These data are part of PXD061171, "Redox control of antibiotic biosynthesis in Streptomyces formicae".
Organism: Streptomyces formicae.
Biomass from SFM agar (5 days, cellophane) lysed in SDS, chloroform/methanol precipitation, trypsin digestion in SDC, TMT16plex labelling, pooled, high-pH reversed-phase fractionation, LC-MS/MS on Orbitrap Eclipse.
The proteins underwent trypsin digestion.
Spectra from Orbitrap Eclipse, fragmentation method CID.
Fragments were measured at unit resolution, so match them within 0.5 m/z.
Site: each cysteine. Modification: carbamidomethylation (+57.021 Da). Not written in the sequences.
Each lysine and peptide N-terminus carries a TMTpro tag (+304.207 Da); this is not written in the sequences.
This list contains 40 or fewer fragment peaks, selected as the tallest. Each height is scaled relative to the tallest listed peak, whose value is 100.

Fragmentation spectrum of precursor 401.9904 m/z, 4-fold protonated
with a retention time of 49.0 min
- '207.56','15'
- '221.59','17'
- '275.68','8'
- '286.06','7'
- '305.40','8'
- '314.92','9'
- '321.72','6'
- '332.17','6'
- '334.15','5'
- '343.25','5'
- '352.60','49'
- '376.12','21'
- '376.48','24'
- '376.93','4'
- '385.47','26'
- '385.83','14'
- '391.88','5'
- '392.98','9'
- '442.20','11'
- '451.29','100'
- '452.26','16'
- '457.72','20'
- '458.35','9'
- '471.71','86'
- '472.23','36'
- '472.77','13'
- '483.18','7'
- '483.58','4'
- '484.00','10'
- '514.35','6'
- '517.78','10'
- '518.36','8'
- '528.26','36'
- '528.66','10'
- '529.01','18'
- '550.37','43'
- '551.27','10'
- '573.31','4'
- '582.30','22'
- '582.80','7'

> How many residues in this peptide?
8 residues in total.

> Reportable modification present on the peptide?
No, none to report.

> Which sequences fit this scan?
1) HEAYHLVK (confident, 99%)

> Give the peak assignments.
ion	m/z
b1 2+	221.59
y2 2+	275.68
y3 2+	332.17
b6 3+	352.60
b1	442.20
y1	451.29
y1 M+1	452.26
b5 2+	471.71
y6 2+	517.78
b6 2+	528.26
y2	550.37
y2 M+1	551.27
y7 2+	582.30

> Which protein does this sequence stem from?
Acyl-CoA dehydrogenase (KY5_7969, A0A291QN75), residues 207 to 214.